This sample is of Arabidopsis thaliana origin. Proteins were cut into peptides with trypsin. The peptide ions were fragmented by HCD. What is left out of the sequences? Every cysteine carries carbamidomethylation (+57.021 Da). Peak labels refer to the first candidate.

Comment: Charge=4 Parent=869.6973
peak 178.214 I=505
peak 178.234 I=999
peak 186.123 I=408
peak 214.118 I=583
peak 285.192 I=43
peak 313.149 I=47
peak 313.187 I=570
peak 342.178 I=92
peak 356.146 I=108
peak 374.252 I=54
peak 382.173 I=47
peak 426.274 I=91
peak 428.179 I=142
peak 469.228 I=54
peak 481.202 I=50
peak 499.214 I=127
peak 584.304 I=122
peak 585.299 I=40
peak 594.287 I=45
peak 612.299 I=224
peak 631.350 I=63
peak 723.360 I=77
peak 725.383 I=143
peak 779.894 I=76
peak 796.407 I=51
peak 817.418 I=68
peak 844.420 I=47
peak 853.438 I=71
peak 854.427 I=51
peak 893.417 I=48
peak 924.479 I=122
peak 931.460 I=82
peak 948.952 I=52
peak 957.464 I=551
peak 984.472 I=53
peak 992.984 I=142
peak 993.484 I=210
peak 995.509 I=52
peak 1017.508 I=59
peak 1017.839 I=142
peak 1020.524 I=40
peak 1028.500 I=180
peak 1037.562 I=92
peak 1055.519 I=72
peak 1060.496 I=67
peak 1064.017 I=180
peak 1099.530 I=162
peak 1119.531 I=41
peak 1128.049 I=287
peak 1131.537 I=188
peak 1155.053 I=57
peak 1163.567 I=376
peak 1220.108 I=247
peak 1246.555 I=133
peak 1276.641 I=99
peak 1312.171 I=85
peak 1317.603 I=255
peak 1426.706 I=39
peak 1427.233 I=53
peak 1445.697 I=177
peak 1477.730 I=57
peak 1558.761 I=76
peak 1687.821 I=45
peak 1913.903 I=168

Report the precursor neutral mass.
In daltons, 3474.760, from (m/z − 1.00728) × 4.

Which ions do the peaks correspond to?
- y3, 374.252
- y6, 631.350
- y8, 817.418
- y9, 931.460
- y10, 1060.496
- y11, 1131.537
- y12, 1246.555
- y13, 1317.603
- y14, 1445.697
- y14²⁺, 723.360
- y15²⁺, 779.894
- y16, 1687.821
- y16²⁺, 844.420
- y18, 1913.903
- y18²⁺, 957.464
- y19²⁺, 992.984
- y20²⁺, 1028.500
- y21²⁺, 1064.017
- y22²⁺, 1099.530
- y23²⁺, 1128.049
- y24²⁺, 1163.567
- y25²⁺, 1220.108
- y26²⁺, 1276.641
- y27²⁺, 1312.171
- y30²⁺, 1426.706
- y32³⁺, 1017.508
- b2, 214.118
- b3, 313.187
- b4, 426.274
- b9, 853.438
- b10, 924.479
- b11, 1037.562
- y18-NH3²⁺, 948.952
- y19-NH3²⁺, 984.472
- y23-NH3²⁺, 1119.531
- y24-NH3²⁺, 1155.053
- b11-NH3, 1020.524
- a2, 186.123
- a3, 285.192
- internal PTGG, 313.149
- internal PEE, 356.146
- internal PTGGD, 428.179
- internal PEEI, 469.228
- internal PTGGDA, 499.214
- y19²⁺+i, 993.484
- y32³⁺+i, 1017.839

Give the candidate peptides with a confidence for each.
NVVLPTGGDAIIAGAAAAPEEIKADAENGEAGEARK [99%]

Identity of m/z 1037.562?
The signal at m/z 1037.562 corresponds to b11, namely the first 11 residues (NVVLPTGGDAI), charge 1+.

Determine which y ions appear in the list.
y3, y6, y8, y9, y10, y11, y12, y13, y14, y15, y16, y18, y19, y20, y21, y22, y23, y24, y25, y26, y27, y30 and y32.